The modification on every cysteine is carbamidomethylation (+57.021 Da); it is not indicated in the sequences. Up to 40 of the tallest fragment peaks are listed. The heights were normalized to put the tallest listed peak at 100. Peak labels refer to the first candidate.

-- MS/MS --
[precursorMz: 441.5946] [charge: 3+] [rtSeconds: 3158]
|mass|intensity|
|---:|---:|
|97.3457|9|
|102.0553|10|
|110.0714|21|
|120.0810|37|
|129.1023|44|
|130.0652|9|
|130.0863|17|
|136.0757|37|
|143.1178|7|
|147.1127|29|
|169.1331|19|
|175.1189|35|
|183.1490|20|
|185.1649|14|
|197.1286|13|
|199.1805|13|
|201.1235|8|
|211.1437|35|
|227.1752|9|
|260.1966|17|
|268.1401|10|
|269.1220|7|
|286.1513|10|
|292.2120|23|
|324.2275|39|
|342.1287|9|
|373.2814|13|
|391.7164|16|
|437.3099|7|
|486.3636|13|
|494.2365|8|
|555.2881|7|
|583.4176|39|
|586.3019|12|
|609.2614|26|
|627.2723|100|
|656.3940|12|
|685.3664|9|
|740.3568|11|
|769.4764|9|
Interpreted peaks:
y1+ 147.11
y2+ 260.20
y3+ 373.28
y4+ 486.36
y5+ 583.42
y5++ 292.21
b2+ 286.15
b5+ 627.27
b6+ 740.36
y1-H2O+ 129.10
y1-NH3+ 130.09
b2-H2O+ 268.14
b2-NH3+ 269.12
b4-H2O+ 494.24
b5-H2O+ 609.26
a1+ 102.06
int(LP-CO) 183.15
int(LL-CO) 199.18
int(LP) 211.14
int(LL) 227.18
int(LPL) 324.23
int(PED) 342.13
int(LPLL) 437.31
Shortlist:
  ERPEDLPLLIK (99%)
PTMs: none
Chemical formula: C60H103N15O18
Matched intensity: 65%
Backbone bonds with an ion: 7 of 10
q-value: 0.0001
Residues whose order the peaks leave open: E1-R2, P3-D5

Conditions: Material from Moorella thermoacetica ATCC 39073 was analysed. Spores lysed by bead beating, proteins given a short SDS-PAGE migration and in-gel trypsin digestion; nanoLC C18 75-min gradient on a Q Exactive Plus, data-dependent HCD, label-free spectral counting. Digestion protease: trypsin. Acquisition details: instrument Exactive Plus, fragmentation HCD.